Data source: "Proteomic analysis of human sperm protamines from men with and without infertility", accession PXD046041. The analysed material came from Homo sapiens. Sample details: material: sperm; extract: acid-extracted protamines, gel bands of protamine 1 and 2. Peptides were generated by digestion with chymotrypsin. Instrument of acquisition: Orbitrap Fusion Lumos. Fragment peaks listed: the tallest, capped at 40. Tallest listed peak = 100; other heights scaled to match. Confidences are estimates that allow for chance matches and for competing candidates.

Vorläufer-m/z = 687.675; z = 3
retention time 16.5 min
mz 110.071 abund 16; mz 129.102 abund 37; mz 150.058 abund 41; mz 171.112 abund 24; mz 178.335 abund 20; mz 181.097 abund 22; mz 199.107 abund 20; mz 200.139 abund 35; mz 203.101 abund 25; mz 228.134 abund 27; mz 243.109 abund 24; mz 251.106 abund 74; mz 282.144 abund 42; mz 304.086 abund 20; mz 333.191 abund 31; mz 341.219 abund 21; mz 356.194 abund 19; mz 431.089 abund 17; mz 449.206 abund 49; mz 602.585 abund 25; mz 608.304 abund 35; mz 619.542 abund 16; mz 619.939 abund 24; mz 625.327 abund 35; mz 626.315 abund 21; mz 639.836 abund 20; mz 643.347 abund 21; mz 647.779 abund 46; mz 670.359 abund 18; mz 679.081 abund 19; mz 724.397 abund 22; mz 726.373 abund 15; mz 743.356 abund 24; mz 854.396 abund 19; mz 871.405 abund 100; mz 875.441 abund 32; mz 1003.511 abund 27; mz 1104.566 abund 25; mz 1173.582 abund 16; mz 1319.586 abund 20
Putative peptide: QVLSNTVPAKSC[Carbamidomethyl]QAQPTTM
ID confidence: fairly high
Modified residues: carbamidomethylation on C12 | Theoretical neutral mass: 2060.0031 Da | Share of listed intensity explained: 32% | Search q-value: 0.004 | From protein: Kappa-casein (CSN3, P02668) | Residues: 98-116 | Termini: one end was not made by the enzyme | Order not fixed by the main ion series: Q1-V2, S4-T6, P8-Q15, P16-T17
Matched peaks: y1 (150.06) | a2 (200.14) | b2 (228.13) | y2 (251.11) | b3 (341.22) | y4 (449.21) | b6-H2O (625.33) | b6-NH3 (626.32) | b6 (643.35) | b7-H2O (724.40) | y12 (1319.59)